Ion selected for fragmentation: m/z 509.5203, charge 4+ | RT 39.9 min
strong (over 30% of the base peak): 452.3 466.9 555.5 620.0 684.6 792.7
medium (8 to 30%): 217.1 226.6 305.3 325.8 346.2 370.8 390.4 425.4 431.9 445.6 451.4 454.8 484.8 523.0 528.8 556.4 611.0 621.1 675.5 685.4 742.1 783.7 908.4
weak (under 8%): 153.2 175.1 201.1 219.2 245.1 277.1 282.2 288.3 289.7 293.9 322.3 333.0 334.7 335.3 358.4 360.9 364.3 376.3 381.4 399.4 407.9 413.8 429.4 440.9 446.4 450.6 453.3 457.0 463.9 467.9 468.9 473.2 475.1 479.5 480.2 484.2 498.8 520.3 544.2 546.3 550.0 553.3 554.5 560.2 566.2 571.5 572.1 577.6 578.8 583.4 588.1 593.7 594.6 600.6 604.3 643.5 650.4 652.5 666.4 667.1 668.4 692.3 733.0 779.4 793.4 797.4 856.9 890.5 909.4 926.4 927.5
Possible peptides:
  (+304.21)-M(+15.99)TDEEIM(+15.99)EK(+304.21)LR, probability 99%
Modified residues: an iTRAQ 8-plex tag on the N-terminus, oxidation on M1, oxidation on M7 and an iTRAQ 8-plex tag on K9; Elemental formula: C71[13C]14H147N21[15N]2O29S2; Intensity explained: 52%; Bonds covered: 8 of 10; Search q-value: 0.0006; Protein: Serine/threonine-protein kinase PAK 2 (Pak2, Q64303); Residues the ladder does not order: I6-M7, E8-K9
Matched peaks: y1 +R 175.1; y2 +L 288.3; y4(2+) +EK(+304.21) 425.4; y6(2+) +IM(+15.99) 555.5; y6(3+) 370.8; y7(2+) +E 620.0; y8(2+) +E 684.6; y9(2+) +D 742.1; y10(2+) +T 792.7; y10(3+) 528.8; b1 +(+304.21)-M(+15.99) 452.3; b2 +T 553.3; b3 +D 668.4; b4 +E 797.4; b5 +E 926.4; y7-18(2+) 611.0; y8-18(2+) 675.5; b5-18 908.4; b5-18(2+) 454.8; b1 iso1 453.3; b5-18 iso1 909.4; b5 iso1 927.5

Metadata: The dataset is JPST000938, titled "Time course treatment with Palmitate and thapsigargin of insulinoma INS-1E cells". The sample is from Rattus rattus. Experimental condition: material: INS-1E insulinoma cells; strain: INS-1E. Digestion of the proteins employed trypsin. Recorded with CID fragmentation (instrument: LTQ Orbitrap Velos). Fragments were measured at unit resolution, so match them within 0.5 m/z.